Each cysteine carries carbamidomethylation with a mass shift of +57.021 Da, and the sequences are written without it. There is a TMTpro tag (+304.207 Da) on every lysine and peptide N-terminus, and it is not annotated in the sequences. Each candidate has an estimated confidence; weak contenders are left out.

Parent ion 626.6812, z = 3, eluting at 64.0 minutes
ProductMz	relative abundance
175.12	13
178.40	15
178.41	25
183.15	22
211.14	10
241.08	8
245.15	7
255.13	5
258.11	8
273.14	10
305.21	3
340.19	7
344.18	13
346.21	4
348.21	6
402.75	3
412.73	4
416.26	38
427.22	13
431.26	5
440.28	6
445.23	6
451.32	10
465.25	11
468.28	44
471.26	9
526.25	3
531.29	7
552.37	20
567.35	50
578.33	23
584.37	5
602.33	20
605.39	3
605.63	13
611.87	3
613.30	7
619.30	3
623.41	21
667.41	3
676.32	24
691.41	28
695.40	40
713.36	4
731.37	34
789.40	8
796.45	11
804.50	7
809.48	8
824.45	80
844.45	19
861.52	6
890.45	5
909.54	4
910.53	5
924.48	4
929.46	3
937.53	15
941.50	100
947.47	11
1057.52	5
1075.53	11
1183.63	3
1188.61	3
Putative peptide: YVQELPLEADGALR - high, 99%
Mods: only the fixed ones
Calculated monoisotopic mass: 1877.0219 Da
Precursor error: -0.1 ppm
Share of listed intensity explained: 60%
Source protein: von Willebrand factor A domain-containing protein 5A (VWA5A, O00534)
Location: 129-142
Species: Homo sapiens
Neutral mass: 1877.022 Da
Order taken from the database: G11-L13
Ions assigned: 175.12 y1 | 183.15 int(LP-CO) | 211.14 int(LP) | 258.11 int(QE) | 305.21 tag ion | 340.19 int(ELP) | 416.26 y4 | 440.28 a1 | 468.28 b1 | 471.26 y9++ | 526.25 int(PLEAD) | 531.29 y5 | 567.35 b2 | 602.33 y6 | 667.41 a3 | 695.40 b3 | 713.36 y7-H2O | 731.37 y7 | 796.45 a4 | 824.45 b4 | 844.45 y8 | 909.54 a5 | 924.48 y9-NH3 | 937.53 b5 | 941.50 y9 | 1183.63 y11

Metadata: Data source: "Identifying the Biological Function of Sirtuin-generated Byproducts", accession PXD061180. The sample was sourced from Homo sapiens. The sample: strain: HCT116; material: cell lysate; extract: soluble fraction after 48-58 °C heat gradient; multiplexed treatments: water control, O-acetyl-ADP-ribose, ADP-ribose, nicotinamide, NAD, AMP (1 mM each). Digestion was done with trypsin. How were the spectra acquired? On Orbitrap Fusion Lumos, using HCD.